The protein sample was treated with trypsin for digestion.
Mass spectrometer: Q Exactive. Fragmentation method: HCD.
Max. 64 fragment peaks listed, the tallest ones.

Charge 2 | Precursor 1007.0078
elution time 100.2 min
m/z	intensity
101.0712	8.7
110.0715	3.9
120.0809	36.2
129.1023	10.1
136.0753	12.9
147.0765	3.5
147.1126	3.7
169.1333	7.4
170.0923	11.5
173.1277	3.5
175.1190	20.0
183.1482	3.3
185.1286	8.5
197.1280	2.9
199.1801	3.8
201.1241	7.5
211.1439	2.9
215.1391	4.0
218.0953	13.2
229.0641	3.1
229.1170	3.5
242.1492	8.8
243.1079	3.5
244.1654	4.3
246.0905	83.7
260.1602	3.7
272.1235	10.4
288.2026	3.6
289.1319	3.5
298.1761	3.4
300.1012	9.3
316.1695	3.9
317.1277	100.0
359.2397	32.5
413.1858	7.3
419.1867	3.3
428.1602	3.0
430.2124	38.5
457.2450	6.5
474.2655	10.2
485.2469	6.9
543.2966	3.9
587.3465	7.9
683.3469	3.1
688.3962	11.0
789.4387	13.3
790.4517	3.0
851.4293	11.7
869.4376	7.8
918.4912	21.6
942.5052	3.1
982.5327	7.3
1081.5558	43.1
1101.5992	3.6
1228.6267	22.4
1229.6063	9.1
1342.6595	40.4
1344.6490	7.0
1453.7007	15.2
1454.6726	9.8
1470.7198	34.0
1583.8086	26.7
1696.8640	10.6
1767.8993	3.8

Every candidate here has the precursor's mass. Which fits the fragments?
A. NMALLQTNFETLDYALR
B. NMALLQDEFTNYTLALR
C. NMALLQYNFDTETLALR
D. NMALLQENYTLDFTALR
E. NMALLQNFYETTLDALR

Answer: E (NMALLQNFYETTLDALR).

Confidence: 99%
Peak labels:
317.13,b3
246.09,b2
1081.56,y9
1342.66,y11
430.21,b4
120.08,Imm-F
1470.72,y12
359.24,y3
1583.81,y13
1228.63,y10
918.49,y8
175.12,y1
1453.70,y12-NH3
789.44,y7
218.10,a2
136.08,Imm-Y
688.40,y6
1696.86,y14
474.27,y4
300.10,b3-NH3
242.15,LQ internal
101.07,Imm-Q
185.13,AL internal
587.35,y5
201.12,LD-CO internal
413.19,b4-NH3
457.25,y4-NH3
215.14,TL internal
543.30,b5
316.17,MAL internal
1767.90,y15
288.20,y2
243.11,QN internal
289.13,a3
229.12,LD internal
229.06,b2-NH3
197.13,TL-H2O internal